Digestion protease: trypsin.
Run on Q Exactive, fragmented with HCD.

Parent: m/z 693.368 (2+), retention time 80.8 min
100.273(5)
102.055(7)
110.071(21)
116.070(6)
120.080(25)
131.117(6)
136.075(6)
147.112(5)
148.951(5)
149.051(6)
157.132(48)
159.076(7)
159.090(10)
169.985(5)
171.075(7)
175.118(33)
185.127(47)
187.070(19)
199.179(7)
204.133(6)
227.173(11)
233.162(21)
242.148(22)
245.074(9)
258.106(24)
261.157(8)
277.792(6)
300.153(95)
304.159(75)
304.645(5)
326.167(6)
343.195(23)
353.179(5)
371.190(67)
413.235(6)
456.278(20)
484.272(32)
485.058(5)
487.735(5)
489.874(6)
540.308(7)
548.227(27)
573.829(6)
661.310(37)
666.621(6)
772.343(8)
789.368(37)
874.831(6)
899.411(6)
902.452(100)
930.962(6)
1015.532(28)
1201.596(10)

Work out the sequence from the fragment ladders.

The precursor, m/z 693.368 with charge state 2+, has neutral mass 1384.721 Da.

y series read C-terminus first; origin at water plus a proton (19.018):
y1 175.118: +156.100 = R
y2 304.159: +129.041 = E
y4 548.227: +244.068 = a gap, perhaps D + E
y5 661.310: +113.083 = L/I
y6 789.368: +128.058 = Q
y7 902.452: +113.084 = L/I
y8 1015.532: +113.080 = L/I
y? 1201.596: +186.064 = a gap, perhaps W, or A + D, or E + G
MH+ minus the last y ion: 184.13 = a gap, perhaps A + L/I

b fragments, read from the N-terminus, starting with one proton (1.007):
b2 185.127: +184.120 = a gap, perhaps A + L/I
b3 300.153: +115.026 = D
b4 371.190: +71.037 = A
b5 484.272: +113.082 = L/I

Combined: <gap 184.120>DALLQL<gap 244.068>ER. These steps give only the mass of each gap. Mass does not tell L from I, so L stands for either.

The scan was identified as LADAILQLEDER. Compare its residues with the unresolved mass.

LA accounts for the 184.120 gap (calc. 184.121).
ED accounts for the 244.068 gap (calc. 244.070).
Whole peptide: calculated 1384.720 Da, measured 1384.721.

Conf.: near certain, 99%
Matched peaks:
102.055	imm E
157.132	a_2
159.076	int. AD-CO
175.118	y_1
185.127	b_2
187.070	int. AD
199.179	int. IL-CO
227.173	int. IL
242.148	int. LQ
245.074	int. ED
258.106	int. ADA
300.153	b_3
304.159	y_2
343.195	a_4
353.179	b_4-H2O
371.190	b_4
413.235	int. DAIL
456.278	a_5
484.272	b_5
548.227	y_4
661.310	y_5
772.343	y_6-NH3
789.368	y_6
902.452	y_7
1015.532	y_8
1201.596	y_10